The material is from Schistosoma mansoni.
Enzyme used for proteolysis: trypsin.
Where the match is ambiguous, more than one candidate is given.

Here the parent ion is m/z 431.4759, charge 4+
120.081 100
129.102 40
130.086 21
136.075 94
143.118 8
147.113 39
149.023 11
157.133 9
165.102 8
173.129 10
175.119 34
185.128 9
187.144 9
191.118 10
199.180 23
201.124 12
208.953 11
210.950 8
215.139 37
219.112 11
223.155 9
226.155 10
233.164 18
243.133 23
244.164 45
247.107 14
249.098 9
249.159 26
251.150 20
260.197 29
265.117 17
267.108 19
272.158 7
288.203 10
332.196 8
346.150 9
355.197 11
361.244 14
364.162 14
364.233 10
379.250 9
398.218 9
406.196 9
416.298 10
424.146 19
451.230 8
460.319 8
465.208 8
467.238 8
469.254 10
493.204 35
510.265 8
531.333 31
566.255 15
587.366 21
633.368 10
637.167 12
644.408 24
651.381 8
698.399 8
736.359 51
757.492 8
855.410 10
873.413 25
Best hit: LEYLAFLHPEHEPK (99%)
Precursor error: -1.9 ppm | Backbone bonds with an ion: 7 of 13 | From protein: Reticulocalbin-3 (G4V611) | Measured neutral mass: 1721.874 Da
Fragment ions: 147.113: y1 | 244.164: y2 | 510.265: y4 | 736.359: y6 | 873.413: y7 | 243.133: b2 | 406.196: b3 | 129.102: y1-H2O | 130.086: y1-NH3 | 226.155: y2-H2O | 355.197: y3-H2O | 855.410: y7-H2O | 215.139: a2 | 332.196: internal LAF | 346.150: internal HPE-H2O | 364.162: internal HPE | 398.218: internal FLH | 469.254: internal AFLH | 493.204: internal PEHE | 120.081: imm(F) | 136.075: imm(Y)